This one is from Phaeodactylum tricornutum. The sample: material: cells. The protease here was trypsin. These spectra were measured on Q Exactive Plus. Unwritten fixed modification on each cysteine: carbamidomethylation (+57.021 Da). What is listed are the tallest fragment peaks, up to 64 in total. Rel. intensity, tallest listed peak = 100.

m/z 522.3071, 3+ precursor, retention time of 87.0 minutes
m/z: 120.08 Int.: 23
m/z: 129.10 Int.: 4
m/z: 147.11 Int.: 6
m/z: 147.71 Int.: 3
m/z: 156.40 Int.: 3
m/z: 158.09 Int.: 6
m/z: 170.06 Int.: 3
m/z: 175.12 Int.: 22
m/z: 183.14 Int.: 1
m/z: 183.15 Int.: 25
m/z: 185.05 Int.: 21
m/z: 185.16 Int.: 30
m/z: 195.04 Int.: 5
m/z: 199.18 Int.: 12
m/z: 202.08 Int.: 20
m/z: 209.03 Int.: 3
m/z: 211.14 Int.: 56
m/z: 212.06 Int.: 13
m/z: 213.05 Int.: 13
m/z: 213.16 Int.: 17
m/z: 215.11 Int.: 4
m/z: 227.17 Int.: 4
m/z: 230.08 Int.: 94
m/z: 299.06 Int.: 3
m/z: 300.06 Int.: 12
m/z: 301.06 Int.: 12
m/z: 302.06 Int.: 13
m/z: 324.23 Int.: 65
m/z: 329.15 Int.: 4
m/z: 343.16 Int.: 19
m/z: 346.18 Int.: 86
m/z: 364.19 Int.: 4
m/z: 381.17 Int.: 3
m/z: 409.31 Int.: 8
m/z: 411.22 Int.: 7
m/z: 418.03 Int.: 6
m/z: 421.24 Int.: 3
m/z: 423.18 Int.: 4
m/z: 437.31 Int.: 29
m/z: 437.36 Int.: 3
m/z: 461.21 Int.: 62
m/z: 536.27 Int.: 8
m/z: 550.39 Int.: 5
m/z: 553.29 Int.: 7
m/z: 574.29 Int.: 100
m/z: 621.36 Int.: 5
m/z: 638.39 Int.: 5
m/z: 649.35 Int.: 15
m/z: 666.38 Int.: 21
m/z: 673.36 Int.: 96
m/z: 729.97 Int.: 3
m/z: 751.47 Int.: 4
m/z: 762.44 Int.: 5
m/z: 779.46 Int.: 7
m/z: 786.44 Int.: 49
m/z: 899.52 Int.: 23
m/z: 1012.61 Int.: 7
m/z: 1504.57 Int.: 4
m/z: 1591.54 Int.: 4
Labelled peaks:
175.12 → y1 +R
346.18 → y3 +NG
461.21 → y4 +D
574.29 → y5 +I
673.36 → y6 +V
786.44 → y7 +I
899.52 → y8 +I
1012.61 → y9 +L
230.08 → b2 +DN
343.16 → b3 +L
553.29 → b5 +PL
666.38 → b6 +L
779.46 → b7 +I
158.09 → y1-NH3
215.11 → y2-NH3
329.15 → y3-NH3
212.06 → b2-H2O
213.05 → b2-NH3
423.18 → b4-NH3
536.27 → b5-NH3
649.35 → b6-NH3
762.44 → b7-NH3
202.08 → a2
638.39 → a6
183.15 → internal LP-CO
185.16 → internal IV-CO
199.18 → internal LL-CO
211.14 → internal LP
213.16 → internal IV
227.17 → internal LL
324.23 → internal LPL
437.31 → internal LPLL
550.39 → internal PLLII
Interpretation: DNLPLLIIVIDNGR - almost certain, 99%
Modifications: none
Molecular formula: C70H121N19O21
Theoretical neutral mass: 1563.8984 Da
Matched intensity: 85%
Backbone bonds with an ion: 10 of 13
From protein: Transketolase-like pyrimidine-binding domain-containing protein (PTTT1_LOCUS10508, A0A8J9SH34)
Protein's organism: Phaeodactylum tricornutum
Order not fixed by the main ion series: D1-N2, P4-L5, N12-G13